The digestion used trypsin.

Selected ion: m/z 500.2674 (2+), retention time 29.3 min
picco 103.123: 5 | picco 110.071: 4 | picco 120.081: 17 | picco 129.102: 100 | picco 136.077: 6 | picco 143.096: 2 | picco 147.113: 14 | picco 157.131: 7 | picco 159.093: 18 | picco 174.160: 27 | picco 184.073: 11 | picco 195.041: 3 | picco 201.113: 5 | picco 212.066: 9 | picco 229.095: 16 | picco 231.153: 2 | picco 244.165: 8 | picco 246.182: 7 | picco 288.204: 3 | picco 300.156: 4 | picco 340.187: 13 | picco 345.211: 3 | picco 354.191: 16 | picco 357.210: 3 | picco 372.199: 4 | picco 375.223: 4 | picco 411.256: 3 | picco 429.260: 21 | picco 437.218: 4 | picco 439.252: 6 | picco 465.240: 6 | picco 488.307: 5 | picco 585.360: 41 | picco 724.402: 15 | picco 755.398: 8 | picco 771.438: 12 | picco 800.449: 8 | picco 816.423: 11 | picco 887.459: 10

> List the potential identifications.
1) NNWPLEVK, probability 99%

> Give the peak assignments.
147.113 y1 | 246.182 y2 | 375.223 y3 | 488.307 y4 | 585.360 y5 | 771.438 y6 | 229.095 b2 | 129.102 y1-H2O | 357.210 y3-H2O | 212.066 b2-NH3 | 340.187 int. PLE | 439.252 int. PLEV | 159.093 immonium W
Probably co-isolated: IADLGWTPK, 2+, precursor 500.78. Ions: 244.165 y2 | 300.156 b3 | 345.211 y3 | 816.423 y7 | 887.459 y8